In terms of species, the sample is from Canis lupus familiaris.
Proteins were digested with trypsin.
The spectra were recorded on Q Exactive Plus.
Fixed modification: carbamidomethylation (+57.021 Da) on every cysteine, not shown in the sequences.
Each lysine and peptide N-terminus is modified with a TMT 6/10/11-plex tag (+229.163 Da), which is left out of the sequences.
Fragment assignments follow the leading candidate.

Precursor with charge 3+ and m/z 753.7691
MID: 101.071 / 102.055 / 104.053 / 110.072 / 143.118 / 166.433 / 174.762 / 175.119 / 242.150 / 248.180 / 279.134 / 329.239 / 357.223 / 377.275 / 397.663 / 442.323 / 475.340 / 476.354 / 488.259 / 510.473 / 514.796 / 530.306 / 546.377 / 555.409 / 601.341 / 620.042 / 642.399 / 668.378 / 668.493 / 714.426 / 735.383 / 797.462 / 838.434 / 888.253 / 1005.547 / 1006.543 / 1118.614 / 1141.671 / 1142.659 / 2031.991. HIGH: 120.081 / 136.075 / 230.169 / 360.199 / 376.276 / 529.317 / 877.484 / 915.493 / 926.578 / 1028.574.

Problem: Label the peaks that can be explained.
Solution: imm(Q) (101.071); imm(Y) (136.075); y1+ (175.119); whole tag (230.169); internal LQ (242.150); y4+ (360.199); y5+ (488.259); b3+ (529.317); y6+ (601.341); b4+ (642.399); y7+ (714.426); y8+ (877.484); b7+ (915.493); y9+ (1005.547); y9+ 13C (1006.543); b8+ (1028.574); y10+ (1118.614); b9+ (1141.671)

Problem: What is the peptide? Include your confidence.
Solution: LADLASDLLLQYLLQGGAR
ID confidence: confident, 99%
Alternative assignments: none

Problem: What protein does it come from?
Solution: VGF nerve growth factor inducible (VGF, A0A8I3MBU3), residues 325 to 343.

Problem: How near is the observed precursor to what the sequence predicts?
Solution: Calculated m/z 753.7685 implies an error of +0.8 ppm.

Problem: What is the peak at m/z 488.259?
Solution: Peak m/z 488.259 -> y5+: the last 5 residues (QGGAR), charge 1+.

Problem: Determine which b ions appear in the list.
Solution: b3, b4, b7, b8 and b9.